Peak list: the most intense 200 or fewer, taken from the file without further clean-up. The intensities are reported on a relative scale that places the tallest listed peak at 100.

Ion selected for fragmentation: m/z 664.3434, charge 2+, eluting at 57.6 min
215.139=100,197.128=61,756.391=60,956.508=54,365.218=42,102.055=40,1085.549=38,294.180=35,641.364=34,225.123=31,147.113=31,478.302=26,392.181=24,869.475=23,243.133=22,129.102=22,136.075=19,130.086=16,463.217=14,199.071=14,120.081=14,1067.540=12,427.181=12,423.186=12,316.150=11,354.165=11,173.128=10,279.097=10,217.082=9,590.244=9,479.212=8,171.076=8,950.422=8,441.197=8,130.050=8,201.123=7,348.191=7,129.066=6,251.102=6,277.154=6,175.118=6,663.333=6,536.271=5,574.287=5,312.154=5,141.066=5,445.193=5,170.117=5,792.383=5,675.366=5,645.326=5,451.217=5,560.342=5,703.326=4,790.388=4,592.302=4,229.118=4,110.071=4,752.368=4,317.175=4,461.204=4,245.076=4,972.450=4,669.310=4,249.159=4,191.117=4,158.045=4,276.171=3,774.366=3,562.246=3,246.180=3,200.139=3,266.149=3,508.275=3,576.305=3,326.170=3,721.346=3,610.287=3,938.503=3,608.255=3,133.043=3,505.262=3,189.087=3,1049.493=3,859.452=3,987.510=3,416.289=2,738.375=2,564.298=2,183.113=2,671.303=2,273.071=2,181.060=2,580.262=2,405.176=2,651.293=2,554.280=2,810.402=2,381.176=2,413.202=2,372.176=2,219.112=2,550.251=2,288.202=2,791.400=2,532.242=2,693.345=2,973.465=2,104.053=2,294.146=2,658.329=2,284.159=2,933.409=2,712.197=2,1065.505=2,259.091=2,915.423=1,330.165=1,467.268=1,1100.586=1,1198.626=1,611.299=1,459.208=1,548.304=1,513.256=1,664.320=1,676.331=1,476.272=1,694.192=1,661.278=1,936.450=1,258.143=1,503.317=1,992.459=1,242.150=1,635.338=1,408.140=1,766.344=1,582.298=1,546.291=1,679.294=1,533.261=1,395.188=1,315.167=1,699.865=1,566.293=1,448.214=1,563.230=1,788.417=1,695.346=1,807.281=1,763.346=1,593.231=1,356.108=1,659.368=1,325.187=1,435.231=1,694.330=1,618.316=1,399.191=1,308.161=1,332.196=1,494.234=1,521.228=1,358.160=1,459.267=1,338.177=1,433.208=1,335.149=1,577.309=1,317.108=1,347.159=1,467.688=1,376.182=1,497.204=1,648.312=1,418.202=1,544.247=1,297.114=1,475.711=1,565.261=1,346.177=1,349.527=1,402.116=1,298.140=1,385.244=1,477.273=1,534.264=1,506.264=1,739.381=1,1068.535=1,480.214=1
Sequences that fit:
1) ELESLDYLAFK	0.99
Monoisotopic mass: 1326.6707 Da | Mass error: +1.1 ppm | Intensity explained: 68% | Bond coverage: 10 of 10 | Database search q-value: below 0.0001 | Source protein: Catenin alpha-3 (Ctnna3, Q65CL1) | Residues: 180-190 | Organism: Mus musculus | Precursor neutral mass: 1326.672 Da
Ion assignments: 147.113 -> y1, 294.180 -> y2, 365.218 -> y3, 478.302 -> y4, 641.364 -> y5, 756.391 -> y6, 869.475 -> y7, 956.508 -> y8, 1085.549 -> y9, 1198.626 -> y10, 243.133 -> b2, 372.176 -> b3, 459.208 -> b4, 129.102 -> y1-H2O, 130.086 -> y1-NH3, 276.171 -> y2-H2O, 277.154 -> y2-NH3, 348.191 -> y3-NH3, 738.375 -> y6-H2O, 938.503 -> y8-H2O, 1067.540 -> y9-H2O, 225.123 -> b2-H2O, 354.165 -> b3-H2O, 441.197 -> b4-H2O, 554.280 -> b5-H2O, 669.310 -> b6-H2O, 102.055 -> a1, 215.139 -> a2, 173.128 -> internal SL-CO, 183.113 -> internal SL-H2O, 189.087 -> internal ES-CO, 191.117 -> internal AF-CO, 199.071 -> internal ES-H2O, 201.123 -> internal SL, 217.082 -> internal ES, 219.112 -> internal AF, 229.118 -> internal LD, 251.102 -> internal DY-CO, 279.097 -> internal DY, 298.140 -> internal SLD-H2O, 312.154 -> internal LES-H2O, 316.150 -> internal SLD, 330.165 -> internal LES, 332.196 -> internal LAF, 392.181 -> internal LDY, 445.193 -> internal ESLD, 463.217 -> internal DYLA, 479.212 -> internal SLDY, 505.262 -> internal LDYL, 120.081 -> imm. F, 136.075 -> imm. Y, 480.214 -> internal SLDY isotope, 506.264 -> internal LDYL isotope, 739.381 -> y6-H2O isotope, 1068.535 -> y9-H2O isotope

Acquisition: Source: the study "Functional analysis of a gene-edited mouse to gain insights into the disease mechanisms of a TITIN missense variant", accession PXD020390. The sample was taken from Mus musculus. Digestion: trypsin. For these measurements the instrument was Q Exactive.